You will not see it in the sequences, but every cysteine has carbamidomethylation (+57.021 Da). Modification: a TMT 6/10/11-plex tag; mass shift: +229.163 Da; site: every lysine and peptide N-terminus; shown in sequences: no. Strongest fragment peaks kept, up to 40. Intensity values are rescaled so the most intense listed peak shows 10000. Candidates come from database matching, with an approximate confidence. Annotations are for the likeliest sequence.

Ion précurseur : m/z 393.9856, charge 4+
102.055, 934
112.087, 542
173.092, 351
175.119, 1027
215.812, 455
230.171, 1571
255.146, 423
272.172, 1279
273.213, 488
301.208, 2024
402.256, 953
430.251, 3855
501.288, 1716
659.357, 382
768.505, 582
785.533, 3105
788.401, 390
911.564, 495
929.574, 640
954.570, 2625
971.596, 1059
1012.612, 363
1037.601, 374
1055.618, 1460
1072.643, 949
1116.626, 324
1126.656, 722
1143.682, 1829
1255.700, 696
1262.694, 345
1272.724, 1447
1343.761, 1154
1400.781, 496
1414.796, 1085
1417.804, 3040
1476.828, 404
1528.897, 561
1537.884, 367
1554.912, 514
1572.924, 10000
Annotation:
  175.119 y1
  272.172 y2
  785.533 y4
  971.596 y6
  1072.643 y7
  1143.682 y8
  1272.724 y9
  301.208 b1
  430.251 b2
  501.288 b3
  659.357 b5
  788.401 b6
  255.146 y2-NH3
  768.505 y4-NH3
  954.570 y6-NH3
  1055.618 y7-NH3
  1126.656 y8-NH3
  1255.700 y9-NH3
  273.213 a1
  402.256 a2
  1572.924 prec
  173.092 internal AT
  102.055 immonium E
  112.087 immonium R-NH3
  230.171 cleaved tag
Top candidate: AEATGEKRPR - 99%
Modifications: only the fixed ones
Molecular formula: C61[13C]8H119N19[15N]2O20
Calculated mass: 1571.9149 Da
Intensity explained: 79%
Cleavages seen: 8 of 9
Protein: High mobility group protein HMGI-C (HMGA2, P52926)
Location: 68-77

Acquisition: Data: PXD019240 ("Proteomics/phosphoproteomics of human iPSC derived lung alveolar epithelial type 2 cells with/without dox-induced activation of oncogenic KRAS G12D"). Source organism: Homo sapiens. Sample details: strain: iPSC line with NKX2-1 GFP and SFTPC tdTomato reporters; material: iPSC-derived alveolar epithelial type 2 cells; genotype: doxycycline-inducible KRAS G12D in AAVS1; extract: whole proteome; tmt mix: doxycycline vs vehicle. Proteins were subjected to digestion with trypsin. Acquired on Q Exactive HF-X. Note that fragments of known charge are reported as if singly charged.